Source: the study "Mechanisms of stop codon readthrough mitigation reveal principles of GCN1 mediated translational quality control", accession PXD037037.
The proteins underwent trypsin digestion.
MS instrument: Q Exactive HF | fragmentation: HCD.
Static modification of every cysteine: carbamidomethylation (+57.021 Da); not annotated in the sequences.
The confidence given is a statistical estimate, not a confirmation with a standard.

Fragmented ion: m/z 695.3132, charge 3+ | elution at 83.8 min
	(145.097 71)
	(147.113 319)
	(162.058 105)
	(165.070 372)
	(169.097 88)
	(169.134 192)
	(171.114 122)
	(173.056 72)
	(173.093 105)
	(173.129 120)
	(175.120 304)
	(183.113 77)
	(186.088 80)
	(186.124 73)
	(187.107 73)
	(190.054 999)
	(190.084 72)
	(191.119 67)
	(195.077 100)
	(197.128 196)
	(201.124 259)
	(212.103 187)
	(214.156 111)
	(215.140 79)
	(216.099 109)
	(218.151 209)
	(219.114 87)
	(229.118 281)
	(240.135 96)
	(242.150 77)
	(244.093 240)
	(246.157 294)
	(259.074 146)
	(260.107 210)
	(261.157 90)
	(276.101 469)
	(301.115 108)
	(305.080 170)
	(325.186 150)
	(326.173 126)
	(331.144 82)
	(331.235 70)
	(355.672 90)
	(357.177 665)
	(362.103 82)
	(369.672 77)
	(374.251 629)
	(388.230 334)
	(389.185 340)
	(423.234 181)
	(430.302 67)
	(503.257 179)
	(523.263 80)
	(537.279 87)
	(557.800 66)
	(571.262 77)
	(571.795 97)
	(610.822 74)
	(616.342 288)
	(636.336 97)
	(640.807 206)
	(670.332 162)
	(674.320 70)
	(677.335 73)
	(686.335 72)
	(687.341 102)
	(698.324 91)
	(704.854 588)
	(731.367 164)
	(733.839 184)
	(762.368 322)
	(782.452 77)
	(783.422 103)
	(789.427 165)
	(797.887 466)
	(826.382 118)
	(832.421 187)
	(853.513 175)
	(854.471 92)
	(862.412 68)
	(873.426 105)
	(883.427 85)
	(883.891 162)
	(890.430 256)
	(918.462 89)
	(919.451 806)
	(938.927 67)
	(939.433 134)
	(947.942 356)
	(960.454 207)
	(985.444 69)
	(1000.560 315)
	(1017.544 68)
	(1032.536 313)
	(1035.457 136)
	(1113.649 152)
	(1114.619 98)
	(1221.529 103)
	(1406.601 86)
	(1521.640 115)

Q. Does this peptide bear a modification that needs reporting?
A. Yes, the following: acetylation on the N-terminus and oxidation on M1.

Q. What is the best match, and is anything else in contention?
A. (ac)-M(ox)DGQADGMFIDRAEDARK
Posterior probability: 0.99
Lower-ranked matches: none in contention

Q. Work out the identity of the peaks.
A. 147.11 y1, 162.06 a1, 190.05 b1, 244.09 internal-ADG, 301.12 internal-DGQ, 305.08 b2, 362.10 b3, 374.25 y3, 423.23 y7²⁺, 610.82 y10²⁺, 704.85 y12²⁺, 762.37 y13²⁺, 797.89 y14²⁺, 890.43 y16²⁺, 938.93 y17-H2O²⁺, 939.43 y17-NH3²⁺, 947.94 y17²⁺

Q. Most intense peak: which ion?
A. The peak at m/z 190.054 is assigned to b1, which represents the first residue (M), charge 1+.

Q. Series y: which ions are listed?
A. y1, y3, y7, y10, y12, y13, y14, y16 and y17.

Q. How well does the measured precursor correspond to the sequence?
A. The calculated m/z is 695.3106, so the error is +3.8 ppm.